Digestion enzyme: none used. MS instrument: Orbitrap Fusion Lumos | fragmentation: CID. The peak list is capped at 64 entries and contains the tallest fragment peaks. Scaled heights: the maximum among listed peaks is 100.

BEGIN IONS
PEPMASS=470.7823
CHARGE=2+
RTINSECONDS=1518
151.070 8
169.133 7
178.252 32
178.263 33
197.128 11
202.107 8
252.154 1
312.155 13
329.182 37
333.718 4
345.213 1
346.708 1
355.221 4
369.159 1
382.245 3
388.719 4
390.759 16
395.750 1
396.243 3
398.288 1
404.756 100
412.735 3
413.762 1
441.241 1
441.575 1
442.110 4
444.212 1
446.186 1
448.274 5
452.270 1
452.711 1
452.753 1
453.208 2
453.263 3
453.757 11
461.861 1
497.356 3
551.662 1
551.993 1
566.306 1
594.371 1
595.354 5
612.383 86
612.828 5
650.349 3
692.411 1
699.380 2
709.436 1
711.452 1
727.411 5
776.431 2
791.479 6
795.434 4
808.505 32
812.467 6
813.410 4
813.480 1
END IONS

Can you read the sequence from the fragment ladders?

Precursor m/z 470.7823, charge 2+, neutral mass 939.550 Da.

Here is the y series, read from the C-terminus and starting from water plus a proton (19.018):
y? 329.182: +310.164 = a stretch that the mass alone does not identify
y? 444.212: +115.030 = D
y? 699.380: +255.168 = possibly R + V
y? 812.467: +113.087 = L/I
End of the y ladder to MH+: 128.09 = K

The b-ion series, read from the N-terminus, with a start of 1.007 (one proton):
b? 398.288: +397.281 = a stretch that the mass alone does not identify
b? 497.356: +99.068 = V
b? 612.383: +115.027 = D
b? 709.436: +97.053 = P
b? 808.505: +99.069 = V
Interval from the last b ion to the full peptide (MH+ less H2O): 114.04 = N

b 398.288 plus y 699.380 differs from the neutral mass plus two protons by 156.10 = R

Peptide: KLRVDPVN | calculated mass: 939.550 Da. Telling L from I takes more than these masses.

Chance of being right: 0.99
Labelled peaks: y3 (329.182) | y4 (444.212) | y6 (699.380) | y7 (812.467) | b3 (398.288) | b4 (497.356) | b5 (612.383) | b6 (709.436) | b6²⁺ (355.221) | b7 (808.505) | b7²⁺ (404.756) | y3-NH3 (312.155) | y7-NH3 (795.434) | b5-H2O (594.371) | b5-NH3 (595.354) | b6-NH3 (692.411) | b6-NH3²⁺ (346.708) | b7-NH3 (791.479) | b7-H2O²⁺ (395.750) | b7-NH3²⁺ (396.243) | internal PV-CO (169.133) | internal PV (197.128)